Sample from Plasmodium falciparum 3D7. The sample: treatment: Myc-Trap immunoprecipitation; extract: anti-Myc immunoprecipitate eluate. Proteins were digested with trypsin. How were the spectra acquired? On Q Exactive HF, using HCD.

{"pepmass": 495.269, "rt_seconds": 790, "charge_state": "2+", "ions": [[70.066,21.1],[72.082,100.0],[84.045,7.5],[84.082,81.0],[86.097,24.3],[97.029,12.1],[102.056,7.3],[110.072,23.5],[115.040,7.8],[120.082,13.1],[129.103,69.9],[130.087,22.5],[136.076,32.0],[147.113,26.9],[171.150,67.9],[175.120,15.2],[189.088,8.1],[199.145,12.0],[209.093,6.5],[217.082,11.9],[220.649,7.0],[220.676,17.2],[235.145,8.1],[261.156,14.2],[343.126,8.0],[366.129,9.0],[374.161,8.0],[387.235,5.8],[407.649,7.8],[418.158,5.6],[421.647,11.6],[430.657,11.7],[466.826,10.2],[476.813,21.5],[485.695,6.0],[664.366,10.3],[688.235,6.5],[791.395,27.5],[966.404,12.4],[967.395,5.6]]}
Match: VVGGSDTLNK
How sure: 90%
Modified residues: none; Elemental formula: C41H72N12O16; Backbone bonds with an ion: 3 of 9; Order taken from the database: G3-L8
Ion assignments: 72.082: Imm-V, 84.082: Imm-K-NH3, 86.097: Imm-L/I, 129.103: y1-H2O, 130.087: y1-NH3, 147.113: y1, 171.150: a2, 199.145: b2, 261.156: y2, 791.395: y8